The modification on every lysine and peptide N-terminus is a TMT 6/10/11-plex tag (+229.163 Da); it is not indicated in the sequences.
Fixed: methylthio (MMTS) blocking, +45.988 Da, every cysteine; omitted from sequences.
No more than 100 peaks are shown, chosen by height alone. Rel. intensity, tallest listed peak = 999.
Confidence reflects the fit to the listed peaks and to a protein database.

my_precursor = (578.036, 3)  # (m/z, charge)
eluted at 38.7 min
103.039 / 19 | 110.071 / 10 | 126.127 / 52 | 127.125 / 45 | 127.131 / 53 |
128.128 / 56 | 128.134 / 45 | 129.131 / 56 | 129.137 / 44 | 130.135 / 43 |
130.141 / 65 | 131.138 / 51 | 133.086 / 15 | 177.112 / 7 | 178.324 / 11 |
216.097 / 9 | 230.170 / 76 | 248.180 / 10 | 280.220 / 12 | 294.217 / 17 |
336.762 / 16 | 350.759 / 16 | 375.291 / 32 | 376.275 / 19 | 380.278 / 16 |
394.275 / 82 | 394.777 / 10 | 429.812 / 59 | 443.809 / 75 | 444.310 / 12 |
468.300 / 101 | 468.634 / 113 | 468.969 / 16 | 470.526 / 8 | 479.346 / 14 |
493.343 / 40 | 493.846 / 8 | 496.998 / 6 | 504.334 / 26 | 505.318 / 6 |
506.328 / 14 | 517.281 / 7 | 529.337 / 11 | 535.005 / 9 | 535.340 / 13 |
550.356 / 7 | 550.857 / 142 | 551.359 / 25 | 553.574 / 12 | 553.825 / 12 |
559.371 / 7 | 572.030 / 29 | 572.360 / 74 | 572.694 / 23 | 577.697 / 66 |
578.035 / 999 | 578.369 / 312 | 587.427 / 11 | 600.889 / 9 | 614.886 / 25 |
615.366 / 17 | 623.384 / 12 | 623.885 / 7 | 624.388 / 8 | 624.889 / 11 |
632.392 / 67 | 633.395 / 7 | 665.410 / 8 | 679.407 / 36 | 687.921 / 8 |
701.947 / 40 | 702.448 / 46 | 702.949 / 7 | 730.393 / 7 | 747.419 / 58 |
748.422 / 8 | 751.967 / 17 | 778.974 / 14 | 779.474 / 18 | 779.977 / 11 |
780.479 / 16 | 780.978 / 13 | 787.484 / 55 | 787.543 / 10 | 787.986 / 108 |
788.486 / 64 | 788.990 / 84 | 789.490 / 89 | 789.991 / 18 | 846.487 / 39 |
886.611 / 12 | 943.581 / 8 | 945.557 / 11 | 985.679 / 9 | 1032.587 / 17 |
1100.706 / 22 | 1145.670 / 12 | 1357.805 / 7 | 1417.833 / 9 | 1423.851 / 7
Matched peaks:
- 126.127: tag reporter
- 127.125: tag reporter
- 127.131: tag reporter
- 128.128: tag reporter
- 128.134: tag reporter
- 129.131: tag reporter
- 129.137: tag reporter
- 130.135: tag reporter
- 130.141: tag reporter
- 131.138: tag reporter
- 230.170: cleaved tag
- 350.759: b2^2
- 376.275: y1
- 394.275: b3^2
- 394.777: b3^2 M+1
- 443.809: b4^2
- 444.310: b4^2 M+1
- 493.343: b5^2
- 493.846: b5^2 M+1
- 505.318: y2
- 572.030: precursor-H2O^3
- 572.360: precursor-NH3^3
- 572.694: precursor-NH3^3 M+1
- 578.035: precursor^3
- 578.369: precursor^3 M+1
- 730.393: y4-NH3
- 747.419: y4
- 748.422: y4 M+1
- 787.543: b3
- 846.487: y5
- 886.611: b4
- 945.557: y6
- 985.679: b5
- 1032.587: y7
Candidate: LKSVVQNEK (confidence 75%)
Precursor neutral mass: 1731.086 Da

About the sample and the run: Source organism: Mus musculus. Digest: trypsin. The spectra were recorded on Orbitrap Fusion Lumos.